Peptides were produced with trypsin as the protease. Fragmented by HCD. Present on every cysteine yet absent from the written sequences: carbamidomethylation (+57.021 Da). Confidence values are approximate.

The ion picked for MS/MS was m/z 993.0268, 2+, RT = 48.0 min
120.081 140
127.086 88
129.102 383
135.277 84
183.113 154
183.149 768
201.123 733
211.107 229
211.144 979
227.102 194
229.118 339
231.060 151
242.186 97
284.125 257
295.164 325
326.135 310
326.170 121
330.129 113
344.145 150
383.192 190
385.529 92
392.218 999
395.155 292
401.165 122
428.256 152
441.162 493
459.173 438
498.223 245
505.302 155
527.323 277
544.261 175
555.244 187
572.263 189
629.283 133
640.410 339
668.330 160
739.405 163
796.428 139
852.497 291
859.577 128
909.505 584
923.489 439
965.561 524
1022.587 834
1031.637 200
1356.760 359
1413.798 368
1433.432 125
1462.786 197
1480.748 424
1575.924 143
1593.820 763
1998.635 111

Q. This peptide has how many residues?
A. Length: 18 residues.

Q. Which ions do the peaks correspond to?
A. {"295.164": "y2+", "392.218": "y3+", "505.302": "y4+", "859.577": "y7+", "1356.760": "y12+", "1413.798": "y13+", "229.118": "b2+", "344.145": "b3+", "459.173": "b4+", "572.263": "b5+", "629.283": "b6+", "1480.748": "b14+", "1593.820": "b15+", "211.107": "b2-H2O+", "326.135": "b3-H2O+", "441.162": "b4-H2O+", "201.123": "a2+", "544.261": "a5+", "183.149": "internal IP-CO", "211.144": "internal IP", "227.102": "internal PE", "231.060": "internal DD", "242.186": "internal IK", "284.125": "internal GPE", "326.170": "internal PEV", "330.129": "internal VDD", "383.192": "internal DLGP", "401.165": "internal DDLG", "498.223": "internal PEVGD"}

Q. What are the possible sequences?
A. EVDDLGPEVGDIKIIPLY (99%)